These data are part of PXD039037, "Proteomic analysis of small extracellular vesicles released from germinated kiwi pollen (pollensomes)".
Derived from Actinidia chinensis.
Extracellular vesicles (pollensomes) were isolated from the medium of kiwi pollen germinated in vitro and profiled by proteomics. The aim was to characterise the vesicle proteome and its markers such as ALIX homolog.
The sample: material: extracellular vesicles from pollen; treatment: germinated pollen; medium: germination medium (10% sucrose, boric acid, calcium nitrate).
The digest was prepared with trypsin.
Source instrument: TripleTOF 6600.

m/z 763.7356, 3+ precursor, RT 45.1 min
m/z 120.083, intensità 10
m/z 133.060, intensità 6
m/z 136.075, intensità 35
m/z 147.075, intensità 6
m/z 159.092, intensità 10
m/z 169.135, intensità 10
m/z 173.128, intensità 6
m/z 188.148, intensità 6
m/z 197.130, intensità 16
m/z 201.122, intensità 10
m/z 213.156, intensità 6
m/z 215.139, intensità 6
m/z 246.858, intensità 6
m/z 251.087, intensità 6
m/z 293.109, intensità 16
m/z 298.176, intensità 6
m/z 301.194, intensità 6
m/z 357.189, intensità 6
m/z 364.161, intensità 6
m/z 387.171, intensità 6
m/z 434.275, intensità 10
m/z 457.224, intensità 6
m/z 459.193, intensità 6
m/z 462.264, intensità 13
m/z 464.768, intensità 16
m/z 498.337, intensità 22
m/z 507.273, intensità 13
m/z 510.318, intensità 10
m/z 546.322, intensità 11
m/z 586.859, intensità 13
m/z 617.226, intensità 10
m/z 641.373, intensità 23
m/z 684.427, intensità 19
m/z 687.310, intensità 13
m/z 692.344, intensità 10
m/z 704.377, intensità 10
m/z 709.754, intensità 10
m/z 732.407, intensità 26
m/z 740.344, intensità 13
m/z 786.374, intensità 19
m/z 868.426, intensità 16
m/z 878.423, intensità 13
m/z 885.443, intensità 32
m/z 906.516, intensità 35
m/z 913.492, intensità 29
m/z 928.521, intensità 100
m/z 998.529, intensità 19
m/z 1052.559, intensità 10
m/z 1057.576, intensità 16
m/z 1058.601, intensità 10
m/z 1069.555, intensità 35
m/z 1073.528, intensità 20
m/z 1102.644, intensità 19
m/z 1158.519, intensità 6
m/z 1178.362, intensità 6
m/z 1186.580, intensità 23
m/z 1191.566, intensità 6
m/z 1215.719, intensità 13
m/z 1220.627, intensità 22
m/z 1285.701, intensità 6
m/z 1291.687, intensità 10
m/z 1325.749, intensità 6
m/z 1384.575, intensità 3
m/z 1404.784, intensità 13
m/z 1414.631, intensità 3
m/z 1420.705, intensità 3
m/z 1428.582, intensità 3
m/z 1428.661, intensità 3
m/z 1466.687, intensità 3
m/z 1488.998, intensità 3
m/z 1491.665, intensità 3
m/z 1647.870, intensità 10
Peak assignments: {"y6": 546.322, "y7 +W": 732.407, "y9 +PV": 928.521, "y9^2+": 464.768, "y10 +E": 1057.576, "y11 +Y": 1220.627, "y12 +A": 1291.687, "b2 +IS": 201.122, "b6": 687.310, "b7 +V": 786.374, "b8 +V": 885.443, "b9 +L": 998.529, "b10 +A": 1069.555, "b8-17": 868.426, "b10-17": 1052.559, "a2": 173.128, "int. VWA": 357.189, "Y immonium": 136.075, "W immonium": 159.092}
Peptide: ISNWADVVLAYEPVWAIGTGK (very high)
Molecular formula: C108H161N25O30
Monoisotopic mass: 2288.1841 Da
Precursor error: +0.4 ppm
Share of listed intensity explained: 43%
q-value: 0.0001
Observed mass: 2288.185 Da
Residues the ladder does not order: I1-S2, N3-D6, P13-V14, A16-K21